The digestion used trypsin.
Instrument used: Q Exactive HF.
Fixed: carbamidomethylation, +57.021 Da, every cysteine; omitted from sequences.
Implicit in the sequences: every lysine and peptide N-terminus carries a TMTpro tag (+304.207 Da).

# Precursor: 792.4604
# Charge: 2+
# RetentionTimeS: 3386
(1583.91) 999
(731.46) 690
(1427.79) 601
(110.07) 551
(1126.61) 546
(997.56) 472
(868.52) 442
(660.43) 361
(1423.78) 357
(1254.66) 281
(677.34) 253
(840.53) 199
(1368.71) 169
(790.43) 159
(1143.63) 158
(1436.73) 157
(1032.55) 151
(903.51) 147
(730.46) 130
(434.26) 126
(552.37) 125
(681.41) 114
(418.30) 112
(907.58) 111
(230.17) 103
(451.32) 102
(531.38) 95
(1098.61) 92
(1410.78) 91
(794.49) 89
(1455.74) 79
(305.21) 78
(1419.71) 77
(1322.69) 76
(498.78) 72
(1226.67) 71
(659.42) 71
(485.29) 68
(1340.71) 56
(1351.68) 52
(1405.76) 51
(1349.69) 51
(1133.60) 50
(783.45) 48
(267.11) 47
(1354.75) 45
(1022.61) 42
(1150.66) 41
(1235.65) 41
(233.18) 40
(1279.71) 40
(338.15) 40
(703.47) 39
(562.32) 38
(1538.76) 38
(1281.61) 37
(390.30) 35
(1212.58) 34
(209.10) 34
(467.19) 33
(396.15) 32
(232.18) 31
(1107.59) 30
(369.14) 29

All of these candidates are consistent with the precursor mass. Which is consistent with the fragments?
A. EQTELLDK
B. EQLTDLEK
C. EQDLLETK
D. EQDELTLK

Candidate C. Matches (b and y ions) = 6 for A, 6 for B, 14 for C and 8 for D.

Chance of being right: 0.99
Peak identities:
451.32 y(1)
552.37 y(2)
681.41 y(3)
794.49 y(4)
907.58 y(5)
1022.61 y(6)
1150.66 y(7)
434.26 b(1)
562.32 b(2)
677.34 b(3)
790.43 b(4)
903.51 b(5)
1032.55 b(6)
1133.60 b(7)
783.45 parent-H2O²⁺
1583.91 parent
305.21 whole tag